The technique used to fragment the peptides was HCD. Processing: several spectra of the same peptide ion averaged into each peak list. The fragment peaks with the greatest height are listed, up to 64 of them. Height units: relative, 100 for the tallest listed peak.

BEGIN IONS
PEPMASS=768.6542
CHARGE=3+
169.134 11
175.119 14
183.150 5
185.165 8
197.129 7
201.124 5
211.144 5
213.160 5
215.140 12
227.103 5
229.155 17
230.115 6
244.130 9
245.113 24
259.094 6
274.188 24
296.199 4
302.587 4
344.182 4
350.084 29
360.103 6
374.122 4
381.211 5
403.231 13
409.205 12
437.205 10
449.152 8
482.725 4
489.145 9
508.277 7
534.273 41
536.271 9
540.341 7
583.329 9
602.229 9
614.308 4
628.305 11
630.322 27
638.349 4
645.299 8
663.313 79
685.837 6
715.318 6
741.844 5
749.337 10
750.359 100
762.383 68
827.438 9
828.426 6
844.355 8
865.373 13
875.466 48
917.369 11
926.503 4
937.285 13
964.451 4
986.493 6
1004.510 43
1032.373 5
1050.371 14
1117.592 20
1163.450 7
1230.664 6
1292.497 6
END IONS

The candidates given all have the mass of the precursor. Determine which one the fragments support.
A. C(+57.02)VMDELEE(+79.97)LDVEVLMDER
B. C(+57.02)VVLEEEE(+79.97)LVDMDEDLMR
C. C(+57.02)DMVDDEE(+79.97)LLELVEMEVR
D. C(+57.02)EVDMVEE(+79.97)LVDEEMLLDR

C, C(+57.02)DMVDDEE(+79.97)LLELVEMEVR. How many b and y ions match? 3 for A, 3 for B, 9 for C and 2 for D.

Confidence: very strong
Peak identities: y1 = 175.12 | y2 = 274.19 | y3 = 403.23 | y4 = 534.27 | y5 = 663.31 | y6 = 762.38 | y7 = 875.47 | y8 = 1004.51 | y9 = 1117.59 | y17^3 = 715.32 | y5-18 = 645.30 | y8-18 = 986.49 | internal LV-28 = 185.17 | internal LV = 213.16 | internal DDE = 360.10